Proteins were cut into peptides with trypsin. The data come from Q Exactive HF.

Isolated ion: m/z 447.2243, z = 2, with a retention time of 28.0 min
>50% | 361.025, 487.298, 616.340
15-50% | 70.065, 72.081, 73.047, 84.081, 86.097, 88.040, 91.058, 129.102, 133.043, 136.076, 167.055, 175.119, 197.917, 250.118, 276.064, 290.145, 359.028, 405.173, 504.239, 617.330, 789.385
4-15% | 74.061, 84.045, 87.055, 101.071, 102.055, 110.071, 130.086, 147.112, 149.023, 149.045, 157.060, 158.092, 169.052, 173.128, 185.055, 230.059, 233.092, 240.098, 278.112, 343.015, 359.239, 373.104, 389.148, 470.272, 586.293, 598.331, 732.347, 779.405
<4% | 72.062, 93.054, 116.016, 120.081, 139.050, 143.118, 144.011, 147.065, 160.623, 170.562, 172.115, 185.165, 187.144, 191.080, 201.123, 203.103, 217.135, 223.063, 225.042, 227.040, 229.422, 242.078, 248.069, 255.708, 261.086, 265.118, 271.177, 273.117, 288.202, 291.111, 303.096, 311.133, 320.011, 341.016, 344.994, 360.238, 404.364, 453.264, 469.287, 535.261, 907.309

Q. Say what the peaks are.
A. 175.119 (y1); 288.202 (y2); 359.239 (y3); 487.298 (y4); 616.340 (y5); 779.405 (y6); 278.112 (b2); 158.092 (y1-NH3); 271.177 (y2-NH3); 469.287 (y4-H2O); 470.272 (y4-NH3); 598.331 (y5-H2O); 261.086 (b2-NH3); 389.148 (b3-H2O); 87.055 (a1); 250.118 (a2); 84.045 (E-H2O immonium); 86.097 (L/I immonium); 101.071 (Q immonium); 102.055 (E immonium); 136.076 (Y immonium)

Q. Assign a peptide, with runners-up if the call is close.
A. NYEQALR, probable